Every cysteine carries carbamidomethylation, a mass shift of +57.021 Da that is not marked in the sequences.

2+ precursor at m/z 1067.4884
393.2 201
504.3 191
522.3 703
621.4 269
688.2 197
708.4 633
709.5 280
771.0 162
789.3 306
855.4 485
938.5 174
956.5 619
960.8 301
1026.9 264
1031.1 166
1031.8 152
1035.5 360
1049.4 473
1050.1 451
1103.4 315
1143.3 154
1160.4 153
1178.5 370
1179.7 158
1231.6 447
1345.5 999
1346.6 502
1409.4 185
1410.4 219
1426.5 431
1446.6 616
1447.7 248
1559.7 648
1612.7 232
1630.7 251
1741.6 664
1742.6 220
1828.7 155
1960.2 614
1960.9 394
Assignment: DVAM(ox)AALTNQFTM(ox)SVESMR
Estimated confidence: very high, 99%
Chemical formula: C87H144N24O32S3; Mass error: +3.8 ppm; Backbone bonds with an ion: 14 of 18; Precursor neutral mass: 2132.962 Da; Order taken from the database: D1-V2, A3-A5, M18-R19
Peak identities:
393.2 → y3
504.3 → b5
522.3 → y4
621.4 → y5
688.2 → b7
708.4 → y6
709.5 → y6 M+1
789.3 → b8
855.4 → y7
938.5 → y8-18
956.5 → y8
960.8 → y17^2+
1103.4 → y9
1160.4 → b11-18
1178.5 → b11
1179.7 → b11 M+1
1231.6 → y10
1345.5 → y11
1346.6 → y11 M+1
1409.4 → b13-17
1426.5 → b13
1446.6 → y12
1447.7 → y12 M+1
1559.7 → y13
1612.7 → b15
1630.7 → y14
1741.6 → b16
1742.6 → b16 M+1
1828.7 → b17

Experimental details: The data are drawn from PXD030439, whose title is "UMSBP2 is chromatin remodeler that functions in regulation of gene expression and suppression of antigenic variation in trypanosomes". Sampled organism(s): Trypanosoma brucei. Sample details: material: cell lysate; treatment: affinity pull-down with TbUMSBP2 bait; extract: high-salt eluate, SDS-PAGE gel band, tryptic digest. Proteolysis: trypsin. Tandem mass spectra were obtained on LTQ Orbitrap by means of CID fragmentation. Fragment tolerance: 0.5 m/z.